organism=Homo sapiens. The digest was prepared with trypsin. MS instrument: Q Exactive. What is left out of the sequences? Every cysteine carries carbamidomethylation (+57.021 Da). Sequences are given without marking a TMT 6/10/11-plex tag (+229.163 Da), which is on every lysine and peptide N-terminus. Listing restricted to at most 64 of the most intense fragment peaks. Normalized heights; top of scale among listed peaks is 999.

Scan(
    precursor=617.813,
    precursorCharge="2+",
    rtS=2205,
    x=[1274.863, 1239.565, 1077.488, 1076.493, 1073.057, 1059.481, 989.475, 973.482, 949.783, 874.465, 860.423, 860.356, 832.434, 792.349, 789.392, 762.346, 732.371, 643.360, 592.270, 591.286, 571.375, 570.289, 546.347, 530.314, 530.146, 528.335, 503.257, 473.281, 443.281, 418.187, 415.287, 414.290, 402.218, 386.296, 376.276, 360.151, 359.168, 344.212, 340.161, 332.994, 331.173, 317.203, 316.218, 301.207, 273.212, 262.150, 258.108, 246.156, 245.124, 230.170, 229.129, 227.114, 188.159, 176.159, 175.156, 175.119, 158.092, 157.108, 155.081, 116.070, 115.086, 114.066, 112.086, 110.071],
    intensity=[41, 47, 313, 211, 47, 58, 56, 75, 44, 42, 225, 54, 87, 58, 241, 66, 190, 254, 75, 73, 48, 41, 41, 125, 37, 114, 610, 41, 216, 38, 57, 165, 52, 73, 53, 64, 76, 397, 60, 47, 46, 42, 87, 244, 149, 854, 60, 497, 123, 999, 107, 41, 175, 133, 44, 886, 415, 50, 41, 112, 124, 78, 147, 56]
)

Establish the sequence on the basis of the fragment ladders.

The precursor has m/z 617.813 and charge 2+, which gives a neutral mass of 1233.611 Da.

y series, reading in from the C-terminus, initial value water plus a proton (19.018):
y1 175.119: +156.101 = R
y2 246.156: +71.037 = A
y 503.257: +257.101 = perhaps A + W, or C(+57.02) + P, or E + Q (order unknown)
y 792.349: +289.092 = perhaps C(+57.02) + E (order unknown)
Last y ion to MH+: 442.27 = perhaps G + R, or N + V, after taking off the terminal +229.16 (order unknown)

Here is the b series, read from the N-terminus and starting from a proton (1.007):
b1 344.212: +343.205 = N with the terminal +229.16
b2 443.281: +99.069 = V
b3 530.314: +87.033 = S
b5 732.371: +202.057 = perhaps D + S (order unknown)
b6 789.392: +57.021 = G
b7 860.423: +71.031 = A
b8 989.475: +129.052 = E
What is left from the last b ion to MH+ less water: 227.13 = perhaps A + R, or L/I + N, or Q + V (order unknown)

These steps get as far as NVS<202.057>GAEAR, leaving the gaps open.

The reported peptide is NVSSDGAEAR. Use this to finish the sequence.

SD accounts for the 202.057 gap (calc. 202.059).
The peptide's calculated mass is 1233.615 Da.

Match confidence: 99%
Assignments:
m/z 112.086: immonium R-NH3
m/z 157.108: y1-H2O
m/z 158.092: y1-NH3
m/z 175.119: y1
m/z 229.129: y2-NH3
m/z 230.170: cleaved tag
m/z 246.156: y2
m/z 258.108: GAE internal
m/z 316.218: a1
m/z 344.212: b1
m/z 415.287: a2
m/z 443.281: b2
m/z 503.257: y5
m/z 530.314: b3
m/z 732.371: b5
m/z 789.392: b6
m/z 792.349: y8
m/z 832.434: a7
m/z 860.423: b7
m/z 989.475: b8